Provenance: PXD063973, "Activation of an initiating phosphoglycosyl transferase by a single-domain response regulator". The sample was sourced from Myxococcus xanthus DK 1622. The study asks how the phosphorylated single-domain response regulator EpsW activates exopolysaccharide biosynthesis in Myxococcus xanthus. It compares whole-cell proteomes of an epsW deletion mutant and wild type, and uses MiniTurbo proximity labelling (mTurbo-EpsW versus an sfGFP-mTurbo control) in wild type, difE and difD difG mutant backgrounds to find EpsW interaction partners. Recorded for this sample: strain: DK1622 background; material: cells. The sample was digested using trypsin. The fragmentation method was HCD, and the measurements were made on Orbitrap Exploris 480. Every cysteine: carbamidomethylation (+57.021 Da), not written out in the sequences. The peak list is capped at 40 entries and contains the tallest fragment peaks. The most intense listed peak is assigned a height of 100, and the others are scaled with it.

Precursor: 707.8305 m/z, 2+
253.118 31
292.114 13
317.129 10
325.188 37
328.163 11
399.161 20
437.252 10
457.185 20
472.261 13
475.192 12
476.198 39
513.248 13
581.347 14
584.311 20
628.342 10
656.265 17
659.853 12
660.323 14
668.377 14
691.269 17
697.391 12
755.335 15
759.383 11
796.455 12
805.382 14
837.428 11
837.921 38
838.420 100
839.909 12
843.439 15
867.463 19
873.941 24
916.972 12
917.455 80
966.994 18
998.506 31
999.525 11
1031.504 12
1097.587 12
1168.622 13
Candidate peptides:
  GMPQVFVGTGGMAY: 0.85
Modifications: none
Formula: C63H95N15O18S2
Theoretical neutral mass: 1413.6421 Da
Error: +3.1 ppm
Bond coverage: 6 of 13
Organism: Myxococcus xanthus
Neutral mass: 1413.646 Da
Termini: one end was not made by the enzyme
What each peak is:
253.118 31 y2
292.114 13 ?
317.129 10 int. GGMA
325.188 37 int. PQV
328.163 11 ?
399.161 20 ?
437.252 10 ?
457.185 20 ?
472.261 13 ?
475.192 12 ?
476.198 39 ?
513.248 13 b5
581.347 14 ?
584.311 20 ?
628.342 10 int. PQVFVG
656.265 17 y7
659.853 12 ?
660.323 14 b6
668.377 14 ?
691.269 17 ?
697.391 12 ?
755.335 15 y8
759.383 11 b7
796.455 12 ?
805.382 14 ?
837.428 11 ?
837.921 38 ?
838.420 100 ?
839.909 12 ?
843.439 15 ?
867.463 19 ?
873.941 24 ?
916.972 12 ?
917.455 80 b9
966.994 18 ?
998.506 31 ?
999.525 11 ?
1031.504 12 b11
1097.587 12 ?
1168.622 13 ?